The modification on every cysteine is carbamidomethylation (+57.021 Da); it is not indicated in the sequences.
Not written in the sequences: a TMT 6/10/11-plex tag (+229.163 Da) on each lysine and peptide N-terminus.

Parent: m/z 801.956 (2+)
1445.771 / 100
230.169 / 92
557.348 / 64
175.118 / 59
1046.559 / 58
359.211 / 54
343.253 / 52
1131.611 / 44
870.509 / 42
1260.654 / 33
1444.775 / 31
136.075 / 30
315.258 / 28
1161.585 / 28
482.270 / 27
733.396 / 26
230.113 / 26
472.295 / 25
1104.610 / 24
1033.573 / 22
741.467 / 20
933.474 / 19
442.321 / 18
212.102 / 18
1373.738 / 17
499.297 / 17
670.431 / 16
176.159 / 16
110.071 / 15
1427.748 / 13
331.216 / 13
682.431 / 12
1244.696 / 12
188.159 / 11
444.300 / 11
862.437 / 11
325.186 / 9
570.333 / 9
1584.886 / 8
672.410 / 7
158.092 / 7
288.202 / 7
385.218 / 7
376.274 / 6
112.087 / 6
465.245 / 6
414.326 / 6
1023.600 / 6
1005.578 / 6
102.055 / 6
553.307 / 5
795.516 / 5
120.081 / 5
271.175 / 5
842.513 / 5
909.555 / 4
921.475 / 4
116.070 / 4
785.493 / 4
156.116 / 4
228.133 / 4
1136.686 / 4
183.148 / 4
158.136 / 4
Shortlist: {"LVDLAEYAPNLR": 0.99}
Modifications: only the fixed ones | Elemental formula: C70[13C]4H120N17[15N]O21 | Share of listed intensity explained: 62% | Backbone bonds with an ion: 10 of 11 | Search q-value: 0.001 | Source protein: SAM domain-containing protein (NEMVEDRAFT_v1g79910, A7RFP8) | Residues: 175-186 | Protein's organism: Nematostella vectensis | Order not fixed by the main ion series: P9-N10
Peak labels:
imm. E: 102.055
imm. R-NH3: 112.087
imm. Y: 136.075
y1-NH3+: 158.092
y1+: 175.118
PN internal: 212.102
NL internal: 228.133
intact tag: 230.169
y2-NH3+: 271.175
y2+: 288.202
a1+: 315.258
PNL internal: 325.186
b1+: 343.253
y3-NH3+: 385.218
a2+: 414.326
b2+: 442.321
y4-NH3+: 482.270
y4+: 499.297
y5-NH3+: 553.307
b3+: 557.348
y5+: 570.333
b4+: 670.431
y6+: 733.396
b5+: 741.467
a6+: 842.513
y7+: 862.437
b6+: 870.509
y8+: 933.474
a7+: 1005.578
b7+: 1033.573
y9+: 1046.559
b8+: 1104.610
y10+: 1161.585
y11+: 1260.654

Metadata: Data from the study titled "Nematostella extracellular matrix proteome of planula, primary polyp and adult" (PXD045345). Source organism: Nematostella vectensis. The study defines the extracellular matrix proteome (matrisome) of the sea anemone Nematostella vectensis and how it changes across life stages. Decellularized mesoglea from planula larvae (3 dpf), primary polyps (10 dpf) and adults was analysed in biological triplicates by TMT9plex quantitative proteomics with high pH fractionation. Sample details: material: decellularized mesoglea (extracellular matrix). Proteolysis: trypsin. The instrument was Q Exactive.